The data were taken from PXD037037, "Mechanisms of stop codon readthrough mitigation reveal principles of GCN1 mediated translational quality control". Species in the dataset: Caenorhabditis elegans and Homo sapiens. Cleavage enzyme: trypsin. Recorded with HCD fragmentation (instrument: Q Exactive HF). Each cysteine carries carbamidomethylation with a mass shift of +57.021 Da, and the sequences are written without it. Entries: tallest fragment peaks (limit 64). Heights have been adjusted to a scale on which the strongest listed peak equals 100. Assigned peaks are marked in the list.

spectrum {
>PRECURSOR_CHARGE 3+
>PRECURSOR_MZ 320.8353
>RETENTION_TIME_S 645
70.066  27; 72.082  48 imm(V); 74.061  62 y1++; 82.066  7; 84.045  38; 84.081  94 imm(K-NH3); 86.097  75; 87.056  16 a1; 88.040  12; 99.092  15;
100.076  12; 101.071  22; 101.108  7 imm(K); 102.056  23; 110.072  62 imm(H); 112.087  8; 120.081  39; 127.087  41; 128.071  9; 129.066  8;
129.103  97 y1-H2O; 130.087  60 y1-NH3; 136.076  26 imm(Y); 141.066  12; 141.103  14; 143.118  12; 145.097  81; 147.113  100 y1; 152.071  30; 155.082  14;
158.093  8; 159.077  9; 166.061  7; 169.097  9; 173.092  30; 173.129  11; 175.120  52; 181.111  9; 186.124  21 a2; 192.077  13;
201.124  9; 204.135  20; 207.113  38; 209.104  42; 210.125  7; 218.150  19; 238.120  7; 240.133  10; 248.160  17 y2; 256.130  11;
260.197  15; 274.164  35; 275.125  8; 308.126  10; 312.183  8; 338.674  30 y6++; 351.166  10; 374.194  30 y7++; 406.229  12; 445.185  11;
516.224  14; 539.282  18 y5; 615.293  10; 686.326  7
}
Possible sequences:
#1 NVAHAGYTK (0.98)
Share of listed intensity explained: 42%
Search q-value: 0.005
Source protein: ATP-dependent RNA helicase glh-2 (glh-2, Q966L9)
Taxon: Caenorhabditis elegans
Measured neutral mass: 959.484 Da